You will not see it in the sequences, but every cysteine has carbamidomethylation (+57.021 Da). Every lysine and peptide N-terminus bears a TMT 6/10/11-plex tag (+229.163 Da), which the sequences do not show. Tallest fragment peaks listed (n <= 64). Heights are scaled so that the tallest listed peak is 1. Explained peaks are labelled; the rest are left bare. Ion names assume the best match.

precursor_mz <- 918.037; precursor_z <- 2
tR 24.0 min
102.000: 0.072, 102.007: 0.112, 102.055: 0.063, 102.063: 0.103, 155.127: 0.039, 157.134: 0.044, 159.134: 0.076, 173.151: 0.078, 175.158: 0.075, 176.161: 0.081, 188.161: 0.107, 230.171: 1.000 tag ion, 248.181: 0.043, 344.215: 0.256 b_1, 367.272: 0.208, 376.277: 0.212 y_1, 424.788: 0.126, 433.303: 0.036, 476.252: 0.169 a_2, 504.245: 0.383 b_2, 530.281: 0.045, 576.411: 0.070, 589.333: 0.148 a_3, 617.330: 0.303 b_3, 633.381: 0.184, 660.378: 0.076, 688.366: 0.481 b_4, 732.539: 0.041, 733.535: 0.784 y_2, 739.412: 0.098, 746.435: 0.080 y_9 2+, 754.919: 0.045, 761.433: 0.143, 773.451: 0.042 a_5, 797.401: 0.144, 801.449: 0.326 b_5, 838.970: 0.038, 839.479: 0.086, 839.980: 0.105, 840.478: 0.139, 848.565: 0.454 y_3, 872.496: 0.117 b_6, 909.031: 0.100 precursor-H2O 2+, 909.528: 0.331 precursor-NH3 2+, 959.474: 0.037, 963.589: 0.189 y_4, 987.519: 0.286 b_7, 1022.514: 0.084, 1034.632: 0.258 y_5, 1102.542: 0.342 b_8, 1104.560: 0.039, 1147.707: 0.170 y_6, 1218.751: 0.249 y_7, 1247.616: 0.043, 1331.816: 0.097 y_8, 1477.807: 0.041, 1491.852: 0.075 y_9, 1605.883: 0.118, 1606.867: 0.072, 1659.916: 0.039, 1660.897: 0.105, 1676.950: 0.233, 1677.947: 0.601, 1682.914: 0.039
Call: NCLALADDKK (99%)
Mods: only the fixed ones
Share of listed intensity explained: 64%
Precursor neutral mass: 1834.059 Da
Order taken from the database: none

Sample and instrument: Taxonomy: Homo sapiens. Recorded for this sample: run type: fraction series; material: synovial tissue; mixed groups: rheumatoid arthritis pools and osteoarthritis pools; extract: high pH reversed-phase peptide fraction. The protease used was trypsin. MS instrument: Q Exactive | fragmentation: HCD.